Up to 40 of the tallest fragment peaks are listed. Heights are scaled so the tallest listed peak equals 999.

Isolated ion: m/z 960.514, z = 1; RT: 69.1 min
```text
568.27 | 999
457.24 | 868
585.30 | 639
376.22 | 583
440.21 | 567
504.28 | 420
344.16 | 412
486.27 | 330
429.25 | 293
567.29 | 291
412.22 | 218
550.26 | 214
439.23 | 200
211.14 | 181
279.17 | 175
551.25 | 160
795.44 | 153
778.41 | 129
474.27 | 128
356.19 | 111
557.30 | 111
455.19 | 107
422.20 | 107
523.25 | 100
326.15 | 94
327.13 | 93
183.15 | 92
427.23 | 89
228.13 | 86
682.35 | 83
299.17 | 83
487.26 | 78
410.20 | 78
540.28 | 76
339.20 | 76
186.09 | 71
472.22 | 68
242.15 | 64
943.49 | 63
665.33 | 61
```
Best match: SAANIQPIF, confident, 99%
Elemental formula: C44H69N11O13; Monoisotopic mass: 959.5076 Da; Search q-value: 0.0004; Protein's organism: Homo sapiens; Neutral mass: 959.507 Da
Explained peaks: 183.15 int. PI-CO, 186.09 int. AN, 211.14 int. PI, 228.13 int. NI, 242.15 int. IQ, 279.17 y2, 299.17 int. ANI, 326.15 b4-H2O, 327.13 b4-NH3, 339.20 int. IQP, 344.16 b4, 356.19 int. NIQ, 376.22 y3, 427.23 int. ANIQ, 429.25 a5, 439.23 b5-H2O, 440.21 b5-NH3, 457.24 b5, 486.27 y4-H2O, 487.26 y4-NH3, 504.28 y4, 557.30 a6, 567.29 b6-H2O, 568.27 b6-NH3, 585.30 b6, 665.33 b7-NH3, 682.35 b7, 778.41 b8-NH3, 795.44 b8, 943.49 parent-NH3

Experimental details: Organisms in this study: Homo sapiens and Human immunodeficiency virus 1. Recorded for this sample: strain: CD4.221-C*12:02; material: B lymphoblastoid cells; treatment: HIV-1 NL4-3 PolV472A infection; genotype: virus Pol V472A mutant; time: 3 days post infection; extract: HLA class I peptides (W6/32 immunoprecipitation); fraction: even fraction pool. A protease was not used on the sample before the peptides were measured. Acquisition was done on Q Exactive HF.